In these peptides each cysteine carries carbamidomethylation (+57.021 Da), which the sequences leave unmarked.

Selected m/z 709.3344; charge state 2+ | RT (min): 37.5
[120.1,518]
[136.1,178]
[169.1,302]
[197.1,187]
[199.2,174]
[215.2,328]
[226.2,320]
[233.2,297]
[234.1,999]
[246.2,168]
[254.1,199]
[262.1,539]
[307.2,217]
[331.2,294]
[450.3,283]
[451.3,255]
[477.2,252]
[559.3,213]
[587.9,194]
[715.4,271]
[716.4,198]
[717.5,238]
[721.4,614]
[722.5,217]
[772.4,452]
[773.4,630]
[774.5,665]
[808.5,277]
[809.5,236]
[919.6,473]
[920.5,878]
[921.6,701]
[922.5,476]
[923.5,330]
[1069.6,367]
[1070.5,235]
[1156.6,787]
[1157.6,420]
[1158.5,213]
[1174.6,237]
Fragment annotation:
120.1 immonium F
234.1 a2
262.1 b2
307.2 y2
331.2 b3-H2O
477.2 y4
721.4 y6
722.5 y6 M+1
808.5 y7
922.5 y8
923.5 y8 M+1
1069.6 y9
1070.5 y9 M+1
1156.6 y10
1157.6 y10 M+1
Peptide: NFSFNSPFGLCK
P(correct): 99%
Mods: only the fixed ones; Elemental formula: C65H92N16O18S; Calculated monoisotopic mass: 1416.6496 Da; Cleavages seen: 7 of 11; Protein's organism: Nitrosopumilus maritimus

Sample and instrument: Sample: Nitrosopumilus maritimus SCM1. Recorded for this sample: strain: SCM1; material: whole cells; medium: trace metal clean medium with 1 mM ammonia. The digest was prepared with trypsin. The experiment used Orbitrap Fusion as its mass spectrometer. Fragment masses are of low resolution, good to about 0.5 m/z.